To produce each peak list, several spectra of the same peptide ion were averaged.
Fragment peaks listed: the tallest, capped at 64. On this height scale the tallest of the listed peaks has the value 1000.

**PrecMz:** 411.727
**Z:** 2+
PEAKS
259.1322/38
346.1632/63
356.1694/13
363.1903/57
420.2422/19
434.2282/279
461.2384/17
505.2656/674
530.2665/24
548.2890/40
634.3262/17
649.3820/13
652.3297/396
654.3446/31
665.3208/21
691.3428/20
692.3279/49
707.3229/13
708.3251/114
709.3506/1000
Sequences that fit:
1) LGFAASTR (0.99)
Modified residues: none | Monoisotopic mass: 821.4396 Da | Matched intensity: 89%
Peak identities: 259.1322 y_2-NH3 | 346.1632 y_3-NH3 | 363.1903 y_3 | 434.2282 y_4 | 505.2656 y_5 | 634.3262 y_6-H2O | 652.3297 y_6 | 691.3428 y_7-H2O | 692.3279 y_7-NH3 | 709.3506 y_7

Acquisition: Sample species: Zea mays. The fragments were produced by CID.